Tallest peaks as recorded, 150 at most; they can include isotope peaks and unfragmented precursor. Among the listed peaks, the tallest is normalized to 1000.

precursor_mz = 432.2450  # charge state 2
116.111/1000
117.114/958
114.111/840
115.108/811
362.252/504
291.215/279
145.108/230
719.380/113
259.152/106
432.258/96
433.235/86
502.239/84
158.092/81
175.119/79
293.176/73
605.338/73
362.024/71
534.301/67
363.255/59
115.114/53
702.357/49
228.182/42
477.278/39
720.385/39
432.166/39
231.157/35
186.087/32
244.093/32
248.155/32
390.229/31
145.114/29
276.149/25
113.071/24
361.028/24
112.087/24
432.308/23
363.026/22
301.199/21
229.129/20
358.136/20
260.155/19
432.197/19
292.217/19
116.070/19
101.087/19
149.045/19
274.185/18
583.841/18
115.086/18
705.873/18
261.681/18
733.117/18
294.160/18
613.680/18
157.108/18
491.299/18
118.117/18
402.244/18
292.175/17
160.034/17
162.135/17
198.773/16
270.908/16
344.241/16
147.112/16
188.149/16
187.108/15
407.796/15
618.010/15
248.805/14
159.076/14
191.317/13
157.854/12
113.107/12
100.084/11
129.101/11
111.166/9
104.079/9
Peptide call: (itraq4)-GAGGDAK(itraq4)
Reliability: moderate, 70%
Could also be: (itraq4)-GGAGDAK(itraq4) [very low, 20%]
The peaks leave doubt about the order of one residue pair.
Measured neutral mass: 862.475 Da
Explained peaks for the leading candidate: {"114.11": "tag reporter", "115.11": "tag reporter", "115.11": "tag reporter", "116.11": "tag reporter", "117.11": "tag reporter", "118.12": "tag reporter isotope", "145.11": "tag ion", "186.09": "internal AGG", "244.09": "internal GDA", "274.19": "y1-NH3", "291.22": "y1", "292.22": "y1 isotope", "344.24": "y2-H2O", "362.25": "y2", "363.26": "y2 isotope", "477.28": "y3", "502.24": "b5", "534.30": "y4"}

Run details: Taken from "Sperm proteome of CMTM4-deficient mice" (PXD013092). Sample organism: Mus musculus. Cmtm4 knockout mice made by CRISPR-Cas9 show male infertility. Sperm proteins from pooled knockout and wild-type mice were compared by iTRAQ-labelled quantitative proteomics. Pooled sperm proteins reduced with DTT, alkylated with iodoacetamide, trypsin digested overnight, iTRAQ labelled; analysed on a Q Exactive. Digestion protease: trypsin. Spectra were acquired on Q Exactive.